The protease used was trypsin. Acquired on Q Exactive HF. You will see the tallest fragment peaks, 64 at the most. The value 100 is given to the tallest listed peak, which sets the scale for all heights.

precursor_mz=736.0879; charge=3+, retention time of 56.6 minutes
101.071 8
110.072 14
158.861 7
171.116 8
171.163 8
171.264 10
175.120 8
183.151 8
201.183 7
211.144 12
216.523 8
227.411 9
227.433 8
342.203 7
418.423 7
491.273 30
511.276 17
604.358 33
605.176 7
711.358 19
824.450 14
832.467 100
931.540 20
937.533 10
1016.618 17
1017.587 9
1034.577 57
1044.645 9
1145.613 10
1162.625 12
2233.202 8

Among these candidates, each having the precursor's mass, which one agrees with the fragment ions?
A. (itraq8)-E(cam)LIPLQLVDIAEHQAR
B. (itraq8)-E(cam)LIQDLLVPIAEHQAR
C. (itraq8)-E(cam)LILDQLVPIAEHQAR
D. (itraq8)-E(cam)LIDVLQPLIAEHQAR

The answer is (itraq8)-E(cam)LIDVLQPLIAEHQAR, option D. Matched b and y ions: 6 for A, 6 for B, 6 for C and 12 for D.

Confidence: 90%
Peak assignments:
* 832.47 = b(4)
* 1034.58 = y(9)
* 604.36 = b(2)
* 491.27 = b(1)
* 931.54 = b(5)
* 711.36 = y(6)
* 511.28 = y(4)
* 110.07 = H immonium
* 824.45 = y(7)
* 1162.63 = y(10)
* 211.14 = int. PL
* 1145.61 = y(10)-NH3
* 937.53 = y(8)
* 1044.65 = b(6)
* 183.15 = int. PL-CO
* 101.07 = Q immonium
* 175.12 = y(1)
* 342.20 = int. LID